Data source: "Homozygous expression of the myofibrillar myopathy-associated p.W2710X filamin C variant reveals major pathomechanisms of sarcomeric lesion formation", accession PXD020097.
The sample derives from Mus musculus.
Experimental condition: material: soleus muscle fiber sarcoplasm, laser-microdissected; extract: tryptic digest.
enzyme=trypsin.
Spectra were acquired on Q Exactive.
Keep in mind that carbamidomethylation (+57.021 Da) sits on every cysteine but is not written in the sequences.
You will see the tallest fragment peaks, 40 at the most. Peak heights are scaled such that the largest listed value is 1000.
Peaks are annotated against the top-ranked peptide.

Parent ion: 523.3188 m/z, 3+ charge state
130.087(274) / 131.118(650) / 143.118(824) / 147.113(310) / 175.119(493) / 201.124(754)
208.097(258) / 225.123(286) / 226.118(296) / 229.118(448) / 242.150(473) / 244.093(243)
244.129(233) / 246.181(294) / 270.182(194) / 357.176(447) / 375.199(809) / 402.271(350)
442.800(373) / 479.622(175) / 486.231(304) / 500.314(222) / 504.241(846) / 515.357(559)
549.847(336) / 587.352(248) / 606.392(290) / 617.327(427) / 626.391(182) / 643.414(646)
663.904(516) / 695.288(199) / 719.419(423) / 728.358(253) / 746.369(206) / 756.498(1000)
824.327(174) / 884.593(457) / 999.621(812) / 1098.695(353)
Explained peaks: 147.113 = y1 +K, 246.181 = y2 +V, 402.271 = y3 +K[Formyl], 515.357 = y4 +L, 643.414 = y5 +Q, 756.498 = y6 +L, 884.593 = y7 +K, 442.800 = y7 2+, 999.621 = y8 +D, 500.314 = y8 2+, 1098.695 = y9 +V, 549.847 = y9 2+, 606.392 = y10 2+ +L, 663.904 = y11 2+ +D, 242.150 = b2 +LQ, 357.176 = b3 +D, 130.087 = y1-NH3, 626.391 = y5-NH3, 719.419 = y12-NH3 2+, 225.123 = b2-NH3, 201.124 = int DL-CO, 229.118 = int DL, 244.093 = int QD, 244.129 = int DK, 270.182 = int LK[Formyl]
Top candidate: LQDLVDKLQLK[Formyl]VK - 90%
Calculated monoisotopic mass: 1566.9345 Da | Precursor error: +0.0 ppm | Bonds covered: 11 of 12 | Neutral mass: 1566.935 Da | Residues whose order the peaks leave open: L1-Q2